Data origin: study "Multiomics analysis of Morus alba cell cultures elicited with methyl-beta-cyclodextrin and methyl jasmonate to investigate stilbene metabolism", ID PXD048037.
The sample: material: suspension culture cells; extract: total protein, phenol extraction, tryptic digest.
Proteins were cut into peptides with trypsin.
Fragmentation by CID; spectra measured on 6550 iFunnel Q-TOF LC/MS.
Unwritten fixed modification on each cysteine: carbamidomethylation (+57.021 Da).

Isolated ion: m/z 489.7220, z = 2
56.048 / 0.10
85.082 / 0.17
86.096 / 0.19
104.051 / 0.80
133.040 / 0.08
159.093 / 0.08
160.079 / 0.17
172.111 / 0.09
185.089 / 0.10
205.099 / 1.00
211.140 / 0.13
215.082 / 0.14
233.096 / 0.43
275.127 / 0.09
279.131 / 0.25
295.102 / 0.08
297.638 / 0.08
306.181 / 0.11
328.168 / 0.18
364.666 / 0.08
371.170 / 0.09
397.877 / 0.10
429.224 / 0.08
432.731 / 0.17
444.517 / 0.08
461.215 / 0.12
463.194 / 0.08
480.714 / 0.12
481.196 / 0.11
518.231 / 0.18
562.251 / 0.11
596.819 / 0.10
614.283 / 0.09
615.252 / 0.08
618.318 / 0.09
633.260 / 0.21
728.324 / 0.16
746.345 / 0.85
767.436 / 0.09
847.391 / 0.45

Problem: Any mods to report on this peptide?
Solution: Nope.

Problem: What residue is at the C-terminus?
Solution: Asparagine, N.

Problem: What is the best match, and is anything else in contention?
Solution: MTLDFHTN (0.99)

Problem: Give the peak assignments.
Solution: Imm-L/I = 86.096, Imm-M = 104.051, a2 = 205.099, b2-H2O = 215.082, b2 = 233.096, b3-H2O = 328.168, y6-H2O^2 = 364.666, y3 = 371.170, b4 = 461.215, prec-H2O^2 = 480.714, y4 = 518.231, y5-H2O = 615.252, y5 = 633.260, y6-H2O = 728.324, y6 = 746.345, y7 = 847.391

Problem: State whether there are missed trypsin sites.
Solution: No.